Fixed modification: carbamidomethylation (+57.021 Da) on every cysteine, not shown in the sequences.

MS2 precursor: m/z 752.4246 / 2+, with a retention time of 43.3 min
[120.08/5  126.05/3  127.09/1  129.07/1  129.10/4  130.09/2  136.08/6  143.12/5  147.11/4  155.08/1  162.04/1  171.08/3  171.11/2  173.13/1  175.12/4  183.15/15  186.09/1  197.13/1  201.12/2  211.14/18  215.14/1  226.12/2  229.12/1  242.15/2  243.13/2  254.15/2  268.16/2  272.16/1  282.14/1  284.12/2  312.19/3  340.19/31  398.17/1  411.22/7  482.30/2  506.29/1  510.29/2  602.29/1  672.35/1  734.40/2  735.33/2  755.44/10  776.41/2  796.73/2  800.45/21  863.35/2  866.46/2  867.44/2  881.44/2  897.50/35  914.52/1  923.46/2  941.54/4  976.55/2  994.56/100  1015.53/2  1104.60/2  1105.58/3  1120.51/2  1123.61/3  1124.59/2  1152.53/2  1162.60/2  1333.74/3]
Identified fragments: y1 147.11, y8 800.45, y9 897.50, y10 994.56, y13 1333.74, b2 171.11, b3 268.16, b5 510.29, y1-H2O 129.10, y1-NH3 130.09, y10-H2O 976.55, y11-H2O 1105.58, a2 143.12, a5 482.30, int PL-CO 183.15, int VP 197.13, int PL 211.14, int LT 215.14, int LQ[+0.9840] 243.13, int PLT 312.19, int PLQ[+0.9840] 340.19
Rank 1: AVPLQ[+0.9840]PPPPLTSASK (confidence 98%)
Modifications: deamidation on Q5
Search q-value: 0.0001
From protein: Laminin subunit alpha-5 (LAMA5, O15230)
Position in protein: 3011-3025
Organism: Homo sapiens
Residues whose order the peaks leave open: A1-V2, L4-Q5, P8-S14

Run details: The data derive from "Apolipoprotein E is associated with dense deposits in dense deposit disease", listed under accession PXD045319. The specimen is from Homo sapiens. Conditions of this sample: material: laser-microdissected glomeruli (FFPE kidney biopsy). The enzyme used for digestion was trypsin.